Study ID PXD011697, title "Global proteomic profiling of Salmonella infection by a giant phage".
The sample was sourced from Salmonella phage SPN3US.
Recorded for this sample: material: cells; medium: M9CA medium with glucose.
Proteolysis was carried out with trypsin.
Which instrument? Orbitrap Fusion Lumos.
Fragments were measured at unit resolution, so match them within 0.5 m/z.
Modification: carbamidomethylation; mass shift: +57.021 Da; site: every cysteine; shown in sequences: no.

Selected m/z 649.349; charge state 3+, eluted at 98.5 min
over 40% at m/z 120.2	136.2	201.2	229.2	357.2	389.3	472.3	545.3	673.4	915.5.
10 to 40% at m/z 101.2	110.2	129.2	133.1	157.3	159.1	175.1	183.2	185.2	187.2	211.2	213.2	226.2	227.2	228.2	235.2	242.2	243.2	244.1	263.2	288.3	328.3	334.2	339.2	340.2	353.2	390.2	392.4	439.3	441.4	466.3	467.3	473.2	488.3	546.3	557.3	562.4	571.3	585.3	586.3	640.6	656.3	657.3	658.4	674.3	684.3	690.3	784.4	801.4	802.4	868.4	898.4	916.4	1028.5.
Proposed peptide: DLQDIVYALNQQGVTLR
ID confidence: 99%
Mods: none | Monoisotopic mass: 1945.0269 Da | Cleavages seen: 13 of 16 | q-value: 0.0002 | Stretches of unproven order: D1-L2, Y7-L9
Peak assignments:
175.1 → y1
288.3 → y2
389.3 → y3
488.3 → y4
545.3 → y5
673.4 → y6
801.4 → y7
915.5 → y8
229.2 → b2
357.2 → b3
472.3 → b4
585.3 → b5
684.3 → b6
784.4 → y7-NH3
201.2 → a2
557.3 → a5
656.3 → a6 or y6-NH3
136.2 → imm. Y
390.2 → y3 isotope
473.2 → b4 isotope
546.3 → y5 isotope
674.3 → y6 isotope
802.4 → y7 isotope
916.4 → y8 isotope